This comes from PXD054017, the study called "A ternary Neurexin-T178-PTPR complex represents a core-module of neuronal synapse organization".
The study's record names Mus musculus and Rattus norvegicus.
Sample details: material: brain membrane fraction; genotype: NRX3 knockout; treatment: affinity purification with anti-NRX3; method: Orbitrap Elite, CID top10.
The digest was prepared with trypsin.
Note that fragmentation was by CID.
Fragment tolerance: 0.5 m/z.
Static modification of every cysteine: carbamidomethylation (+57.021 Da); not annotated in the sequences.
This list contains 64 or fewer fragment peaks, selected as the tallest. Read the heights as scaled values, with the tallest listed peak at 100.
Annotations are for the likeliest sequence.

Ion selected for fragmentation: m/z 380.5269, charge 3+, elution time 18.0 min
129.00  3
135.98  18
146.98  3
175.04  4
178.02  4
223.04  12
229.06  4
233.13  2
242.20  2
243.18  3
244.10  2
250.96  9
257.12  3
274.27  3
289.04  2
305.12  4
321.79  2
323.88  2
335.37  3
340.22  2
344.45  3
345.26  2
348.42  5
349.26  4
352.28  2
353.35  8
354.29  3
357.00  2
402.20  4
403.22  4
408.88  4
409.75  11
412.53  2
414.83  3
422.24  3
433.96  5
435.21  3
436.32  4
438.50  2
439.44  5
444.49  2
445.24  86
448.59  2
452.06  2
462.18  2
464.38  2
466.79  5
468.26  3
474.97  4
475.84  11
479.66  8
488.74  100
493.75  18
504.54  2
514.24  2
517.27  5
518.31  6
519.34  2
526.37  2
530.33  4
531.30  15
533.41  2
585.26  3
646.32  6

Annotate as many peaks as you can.
imm Y	135.98
a2	223.04
b2	250.96
y8^2	445.24
y9^2	488.74
y5-H2O	531.30

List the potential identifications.
YSALRDESAK (confidence 0.99)